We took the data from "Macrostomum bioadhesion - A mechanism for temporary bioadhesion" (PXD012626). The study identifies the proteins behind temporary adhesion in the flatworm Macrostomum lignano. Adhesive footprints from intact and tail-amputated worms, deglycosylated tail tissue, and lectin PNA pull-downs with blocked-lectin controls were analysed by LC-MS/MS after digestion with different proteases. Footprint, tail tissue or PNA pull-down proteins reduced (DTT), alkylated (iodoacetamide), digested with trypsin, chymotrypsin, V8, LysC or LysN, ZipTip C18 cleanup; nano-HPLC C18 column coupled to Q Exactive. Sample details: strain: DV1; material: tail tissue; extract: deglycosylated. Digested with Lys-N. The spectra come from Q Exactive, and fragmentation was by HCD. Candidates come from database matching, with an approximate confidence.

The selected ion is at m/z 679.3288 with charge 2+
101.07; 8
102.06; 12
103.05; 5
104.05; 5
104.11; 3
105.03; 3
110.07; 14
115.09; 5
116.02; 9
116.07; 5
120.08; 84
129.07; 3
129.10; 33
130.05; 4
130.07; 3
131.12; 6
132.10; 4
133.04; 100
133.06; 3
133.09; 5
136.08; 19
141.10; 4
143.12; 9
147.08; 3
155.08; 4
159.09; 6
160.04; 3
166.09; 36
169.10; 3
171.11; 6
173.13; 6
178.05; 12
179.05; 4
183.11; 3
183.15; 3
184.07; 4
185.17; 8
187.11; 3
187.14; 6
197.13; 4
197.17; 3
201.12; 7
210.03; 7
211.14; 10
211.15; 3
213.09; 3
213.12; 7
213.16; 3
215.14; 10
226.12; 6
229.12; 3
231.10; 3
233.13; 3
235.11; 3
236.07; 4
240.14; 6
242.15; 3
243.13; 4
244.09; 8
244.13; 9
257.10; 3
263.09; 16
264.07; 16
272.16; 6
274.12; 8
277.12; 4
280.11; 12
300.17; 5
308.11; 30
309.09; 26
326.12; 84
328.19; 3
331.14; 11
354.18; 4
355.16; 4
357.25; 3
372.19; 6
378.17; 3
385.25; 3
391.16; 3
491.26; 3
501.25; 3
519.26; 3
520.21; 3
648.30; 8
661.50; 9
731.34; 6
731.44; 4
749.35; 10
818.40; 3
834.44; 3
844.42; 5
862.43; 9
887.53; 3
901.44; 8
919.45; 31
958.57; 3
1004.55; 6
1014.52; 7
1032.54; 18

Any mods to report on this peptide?
Yes, carbamidomethylation on C10.

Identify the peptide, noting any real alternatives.
KDQFETLGLC(cam)F [almost certain, 99%]

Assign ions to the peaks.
{"imm(Q)": 101.07, "imm(E)": 102.06, "imm(F)": 120.08, "imm(C(cam))": 133.04, "y1+": 166.09, "b2-H2O+": 226.12, "b2+": 244.13, "internal TLG": 272.16, "y2-H2O+": 308.11, "y2+": 326.12, "internal GLC(cam)": 331.14, "b3-H2O+": 354.18, "b3-NH3+": 355.16, "b3+": 372.19, "internal FET": 378.17, "internal TLGL": 385.25, "internal DQF": 391.16, "a4+": 491.26, "b4-H2O+": 501.25, "b4+": 519.26, "internal DQFE": 520.21, "b5+": 648.30, "b6-H2O+": 731.34, "b6+": 749.35, "a7+": 834.44, "b7-H2O+": 844.42, "b7+": 862.43, "b8-H2O+": 901.44, "b8+": 919.45, "a9+": 1004.55, "b9-H2O+": 1014.52, "b9+": 1032.54}

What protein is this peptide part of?
Methionine adenosyltransferase 2 subunit beta (A0A1I8FXB9), residues 28 to 38 (shared; other genes: 2).

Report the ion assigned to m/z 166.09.
Assignment for m/z 166.09: y1+, i.e. the last residue (F), charge 1+.

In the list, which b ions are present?
b2, b3, b4, b5, b6, b7, b8 and b9.

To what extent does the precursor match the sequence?
Error +3.4 ppm vs. calculated m/z 679.3265.